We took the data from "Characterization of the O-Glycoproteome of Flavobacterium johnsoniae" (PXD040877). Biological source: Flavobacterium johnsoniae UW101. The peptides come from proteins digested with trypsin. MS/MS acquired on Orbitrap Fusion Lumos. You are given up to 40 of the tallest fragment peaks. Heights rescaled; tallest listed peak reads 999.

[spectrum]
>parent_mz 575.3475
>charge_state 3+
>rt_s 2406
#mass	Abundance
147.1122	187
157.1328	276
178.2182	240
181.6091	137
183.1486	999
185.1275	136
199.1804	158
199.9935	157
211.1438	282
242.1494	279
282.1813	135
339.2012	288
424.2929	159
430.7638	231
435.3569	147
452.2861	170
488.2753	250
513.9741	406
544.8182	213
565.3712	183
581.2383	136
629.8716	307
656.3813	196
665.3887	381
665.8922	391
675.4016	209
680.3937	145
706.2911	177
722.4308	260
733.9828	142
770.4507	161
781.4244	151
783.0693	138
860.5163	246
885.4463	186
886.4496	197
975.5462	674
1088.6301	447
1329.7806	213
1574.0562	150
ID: IAPIAGIIN[Deamidated]GKLNSTIK
Assignment confidence: 0.99
Modifications: deamidation on N9
Formula: C78H138N20O23
Mass error: -2.1 ppm
Bonds covered: 9 of 16
Source protein: AsmA family protein (Fjoh_1716, A5FJ68)
Protein positions: 631-647
Species: Flavobacterium johnsoniae
Peak identities:
* 183.1486 = int(PI-CO)
* 975.5462 = y9
* 1088.6301 = y10
* 513.9741 = y15+++
* 665.8922 = y13++ M+1
* 665.3887 = y13++
* 629.8716 = y12++
* 339.2012 = int(PIAG)
* 211.1438 = int(PI)
* 242.1494 = int(IAG)
* 157.1328 = a2
* 488.2753 = y9++
* 860.5163 = y8
* 430.7638 = y8++
* 544.8182 = y10++
* 1329.7806 = y13
* 675.4016 = y6
* 656.3813 = y13-H2O++
* 147.1122 = y1
* 565.3712 = int(PIAGII)
* 452.2861 = int(PIAGI)
* 770.4507 = y15++
* 185.1275 = b2
* 282.1813 = b3